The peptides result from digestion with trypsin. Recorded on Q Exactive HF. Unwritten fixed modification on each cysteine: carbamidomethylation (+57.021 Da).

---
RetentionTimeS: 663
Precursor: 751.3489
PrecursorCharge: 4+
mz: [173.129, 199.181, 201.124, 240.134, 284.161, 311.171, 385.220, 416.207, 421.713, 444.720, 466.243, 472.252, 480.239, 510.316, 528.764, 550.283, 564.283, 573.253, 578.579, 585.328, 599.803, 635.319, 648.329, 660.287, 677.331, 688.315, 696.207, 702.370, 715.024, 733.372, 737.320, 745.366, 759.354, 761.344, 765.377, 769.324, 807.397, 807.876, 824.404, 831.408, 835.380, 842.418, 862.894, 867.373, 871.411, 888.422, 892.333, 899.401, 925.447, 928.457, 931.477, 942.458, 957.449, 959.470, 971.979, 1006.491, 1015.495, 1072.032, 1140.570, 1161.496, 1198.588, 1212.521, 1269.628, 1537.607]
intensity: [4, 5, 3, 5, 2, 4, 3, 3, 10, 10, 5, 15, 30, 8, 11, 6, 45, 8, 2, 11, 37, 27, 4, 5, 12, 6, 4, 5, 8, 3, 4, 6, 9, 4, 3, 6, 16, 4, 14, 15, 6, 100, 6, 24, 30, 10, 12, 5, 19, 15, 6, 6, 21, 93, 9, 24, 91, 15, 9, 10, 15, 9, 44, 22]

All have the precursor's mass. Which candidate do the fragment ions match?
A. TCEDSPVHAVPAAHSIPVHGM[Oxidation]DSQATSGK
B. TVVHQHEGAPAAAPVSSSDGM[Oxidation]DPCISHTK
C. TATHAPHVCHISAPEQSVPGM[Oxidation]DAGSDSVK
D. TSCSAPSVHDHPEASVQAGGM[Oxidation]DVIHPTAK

Choice B, TVVHQHEGAPAAAPVSSSDGM[Oxidation]DPCISHTK.

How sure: 99%
Peak labels: {"842.418": "y7", "959.470": "b9", "564.283": "b11²⁺", "1269.628": "b13", "599.803": "b12²⁺", "480.239": "b9²⁺", "871.411": "b8-NH3", "635.319": "b13²⁺", "867.373": "y16²⁺", "1537.607": "y14", "957.449": "y8", "472.252": "y4", "1198.588": "b12", "831.408": "b7", "824.404": "y7-H2O", "528.764": "b10²⁺", "585.328": "y5", "421.713": "y7²⁺", "888.422": "b8", "444.720": "b8²⁺", "1161.496": "y10", "573.253": "int. PVSSSD", "769.324": "y14²⁺", "942.458": "b9-NH3", "931.477": "a9", "745.366": "y6", "835.380": "y16-CH4SO²⁺", "702.370": "b6", "240.134": "int. APA", "311.171": "int. APAA", "737.320": "y14-CH4SO²⁺", "173.129": "a2", "416.207": "b7²⁺", "385.220": "y3", "733.372": "b15²⁺", "201.124": "b2", "284.161": "y5-H2O²⁺", "578.579": "y16³⁺"}